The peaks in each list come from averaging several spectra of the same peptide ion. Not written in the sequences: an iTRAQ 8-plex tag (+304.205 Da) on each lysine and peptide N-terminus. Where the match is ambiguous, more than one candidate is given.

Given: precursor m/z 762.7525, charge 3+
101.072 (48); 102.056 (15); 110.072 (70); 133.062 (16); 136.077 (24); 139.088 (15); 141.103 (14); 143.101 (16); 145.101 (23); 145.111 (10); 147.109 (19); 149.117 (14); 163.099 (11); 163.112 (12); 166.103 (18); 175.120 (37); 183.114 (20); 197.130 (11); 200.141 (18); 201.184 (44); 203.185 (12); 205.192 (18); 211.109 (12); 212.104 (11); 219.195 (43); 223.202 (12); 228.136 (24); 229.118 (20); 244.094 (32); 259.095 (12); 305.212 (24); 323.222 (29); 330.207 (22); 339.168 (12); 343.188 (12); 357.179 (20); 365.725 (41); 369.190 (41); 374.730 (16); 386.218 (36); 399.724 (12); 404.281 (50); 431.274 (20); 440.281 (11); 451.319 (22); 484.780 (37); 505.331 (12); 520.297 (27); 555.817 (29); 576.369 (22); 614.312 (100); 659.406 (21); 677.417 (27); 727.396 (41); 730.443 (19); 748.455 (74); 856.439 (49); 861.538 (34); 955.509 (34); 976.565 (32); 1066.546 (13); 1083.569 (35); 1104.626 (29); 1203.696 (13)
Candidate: VTATAIDQVQVELPMPNR (prob. 99%)
PTMs: only the fixed ones; Formula: C92[13C]7H168N27[15N]O31S; Monoisotopic mass: 2285.2356 Da; Intensity explained: 56%; Bond coverage: 15 of 17
Explained peaks:
101.072 (48) immonium Q; 102.056 (15) immonium E; 110.072 (70) ?; 133.062 (16) ?; 136.077 (24) ?; 139.088 (15) ?; 141.103 (14) ?; 143.101 (16) ?; 145.101 (23) ?; 145.111 (10) ?; 147.109 (19) ?; 149.117 (14) ?; 163.099 (11) ?; 163.112 (12) ?; 166.103 (18) ?; 175.120 (37) y1+; 183.114 (20) ?; 197.130 (11) ?; 200.141 (18) internal QV-CO; 201.184 (44) ?; 203.185 (12) ?; 205.192 (18) ?; 211.109 (12) ?; 212.104 (11) internal PN; 219.195 (43) ?; 223.202 (12) ?; 228.136 (24) internal QV; 229.118 (20) internal ID; 244.094 (32) internal DQ; 259.095 (12) ?; 305.212 (24) cleaved tag; 323.222 (29) ?; 330.207 (22) ?; 339.168 (12) ?; 343.188 (12) ?; 357.179 (20) internal IDQ; 365.725 (41) ?; 369.190 (41) y3-NH3+; 374.730 (16) ?; 386.218 (36) y3+; 399.724 (12) ?; 404.281 (50) b1+; 431.274 (20) ?; 440.281 (11) ?; 451.319 (22) ?; 484.780 (37) ?; 505.331 (12) b2+; 520.297 (27) ?; 555.817 (29) ?; 576.369 (22) b3+; 614.312 (100) y5+; 659.406 (21) b4-H2O+; 677.417 (27) b4+; 727.396 (41) y6+; 730.443 (19) b5-H2O+; 748.455 (74) b5+; 856.439 (49) y7+; 861.538 (34) b6+; 955.509 (34) y8+; 976.565 (32) b7+; 1066.546 (13) y9-NH3+; 1083.569 (35) y9+; 1104.626 (29) b8+; 1203.696 (13) b9+

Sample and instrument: The sample originates from Escherichia coli. Fragment ions were generated by HCD.